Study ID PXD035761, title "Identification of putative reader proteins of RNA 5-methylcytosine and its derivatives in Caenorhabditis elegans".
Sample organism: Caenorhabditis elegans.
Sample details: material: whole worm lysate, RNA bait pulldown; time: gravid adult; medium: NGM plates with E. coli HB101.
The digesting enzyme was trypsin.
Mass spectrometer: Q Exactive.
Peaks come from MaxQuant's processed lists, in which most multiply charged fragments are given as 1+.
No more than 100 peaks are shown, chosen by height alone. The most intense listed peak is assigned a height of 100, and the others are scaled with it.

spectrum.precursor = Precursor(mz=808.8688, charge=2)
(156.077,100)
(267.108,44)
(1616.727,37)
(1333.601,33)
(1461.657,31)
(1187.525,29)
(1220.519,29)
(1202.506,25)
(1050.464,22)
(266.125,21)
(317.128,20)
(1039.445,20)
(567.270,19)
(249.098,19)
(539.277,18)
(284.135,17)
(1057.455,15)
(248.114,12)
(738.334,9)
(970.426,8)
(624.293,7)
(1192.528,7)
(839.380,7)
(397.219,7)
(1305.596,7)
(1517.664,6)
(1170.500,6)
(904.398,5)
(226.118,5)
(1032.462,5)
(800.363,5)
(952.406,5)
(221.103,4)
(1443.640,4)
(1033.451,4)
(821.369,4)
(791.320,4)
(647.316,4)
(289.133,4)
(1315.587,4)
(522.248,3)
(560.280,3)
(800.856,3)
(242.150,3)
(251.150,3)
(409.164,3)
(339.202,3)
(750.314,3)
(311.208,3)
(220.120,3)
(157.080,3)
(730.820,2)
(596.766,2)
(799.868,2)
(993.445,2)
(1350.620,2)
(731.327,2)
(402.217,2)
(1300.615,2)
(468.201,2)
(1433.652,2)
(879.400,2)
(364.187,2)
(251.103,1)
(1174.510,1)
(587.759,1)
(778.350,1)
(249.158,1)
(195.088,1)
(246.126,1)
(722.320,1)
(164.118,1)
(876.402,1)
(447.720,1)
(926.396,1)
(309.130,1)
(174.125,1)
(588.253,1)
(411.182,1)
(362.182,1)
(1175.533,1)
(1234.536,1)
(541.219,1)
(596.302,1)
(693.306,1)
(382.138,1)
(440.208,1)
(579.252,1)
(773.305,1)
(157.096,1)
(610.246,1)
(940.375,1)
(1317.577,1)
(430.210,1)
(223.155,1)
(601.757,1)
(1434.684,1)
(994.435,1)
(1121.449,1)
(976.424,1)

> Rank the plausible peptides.
VGC(cam)LHGNTMSYIQH
Confidence in the match: secure

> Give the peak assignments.
156.077 is y1; 157.080 is y1 iso1; 157.096 is b2; 195.088 is int HG; 223.155 is int LH-CO; 242.150 is int IQ; 251.103 is int SY; 251.150 is int LH; 266.125 is y2-H2O; 267.108 is y2-NH3; 284.135 is y2; 289.133 is a3; 309.130 is int HGN; 317.128 is b3; 364.187 is int SYI; 397.219 is y3; 402.217 is a4; 411.182 is int C(cam)LH; 430.210 is b4; 440.208 is y7++; 468.201 is int GC(cam)LH; 539.277 is a5; 560.280 is y4; 567.270 is b5; 601.757 is b11-H2O++; 624.293 is b6; 647.316 is y5; 722.320 is b13-H2O++; 730.820 is y12++; 731.327 is y12++ iso1; 738.334 is b7; 778.350 is y6; 799.868 is p-H2O++; 800.363 is p-NH3++; 821.369 is b8-H2O; 839.380 is b8; 879.400 is y7; 952.406 is b9-H2O; 970.426 is b9; 976.424 is y8-NH3; 993.445 is y8; 1032.462 is y9-H2O; 1039.445 is b10-H2O; 1050.464 is y9; 1057.455 is b10; 1170.500 is y10-NH3; 1187.525 is y10; 1192.528 is a11; 1202.506 is b11-H2O; 1220.519 is b11; 1300.615 is y11; 1315.587 is b12-H2O; 1333.601 is b12; 1443.640 is b13-H2O; 1461.657 is b13; 1517.664 is y13; 1616.727 is p

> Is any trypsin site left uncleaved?
No site was missed.

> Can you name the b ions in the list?
b2, b3, b4, b5, b6, b7, b8, b9, b10, b11, b12 and b13.

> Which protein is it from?
Candidate secreted effector protein (y62h9a.3, Q9XWT5), residues 201 to 214.